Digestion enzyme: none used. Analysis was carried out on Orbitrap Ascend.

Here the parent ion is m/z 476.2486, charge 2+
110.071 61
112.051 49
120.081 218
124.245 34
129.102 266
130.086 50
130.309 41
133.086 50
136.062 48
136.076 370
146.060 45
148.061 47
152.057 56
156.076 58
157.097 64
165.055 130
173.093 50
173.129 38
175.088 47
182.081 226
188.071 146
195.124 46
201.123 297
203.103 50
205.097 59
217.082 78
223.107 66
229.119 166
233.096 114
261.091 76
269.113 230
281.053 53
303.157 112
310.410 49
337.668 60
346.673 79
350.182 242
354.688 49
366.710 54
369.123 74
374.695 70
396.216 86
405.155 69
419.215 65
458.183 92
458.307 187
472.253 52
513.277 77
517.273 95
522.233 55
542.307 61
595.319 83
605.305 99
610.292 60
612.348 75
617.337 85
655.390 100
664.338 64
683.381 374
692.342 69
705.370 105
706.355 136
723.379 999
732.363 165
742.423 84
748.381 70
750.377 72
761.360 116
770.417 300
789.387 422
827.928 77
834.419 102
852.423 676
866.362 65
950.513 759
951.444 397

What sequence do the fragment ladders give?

The precursor sits at m/z 476.2486 with charge 2+, so the neutral mass is 950.483 Da.

y ladder from the C-terminus, baseline water + proton = 19.018:
y1 182.081: +163.063 = Y
y2 269.113: +87.032 = S
y(n) 595.319: +326.206 = a gap of unknown composition
y(n) 723.379: +128.060 = Q
y(n) 852.423: +129.044 = E
Between the last y ion and the whole peptide (MH+): 99.07 = V

b fragments, read from the N-terminus, starting with one proton (1.007):
b2 229.119: +228.112 = a gap that fits D + L/I, or E + V, or M + P (order open)
b4 513.277: +284.158 = a gap that fits Q + R (order open)
b5 612.348: +99.071 = V
b6 683.381: +71.033 = A
b7 770.417: +87.036 = S
Last b ion to whole peptide (MH+, less water): 163.06 = Y

Between the cleavages of b 513.277 and y 595.319, by the precursor mass: 156.10 = R

VEQRVASY, calculated mass 950.482 Da, is the peptide that was matched.

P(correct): 99%
What each peak is: y6 at 723.379 | y7 at 852.423 | b6 at 683.381 | imm Y at 136.076 | b7 at 770.417 | a2 at 201.123 | y2 at 269.113 | y1 at 182.081 | b2 at 229.119 | y6-NH3 at 706.355 | y6-H2O at 705.370 | y7-H2O at 834.419 | a6 at 655.390 | a7 at 742.423 | y5 at 595.319 | b4 at 513.277 | b5 at 612.348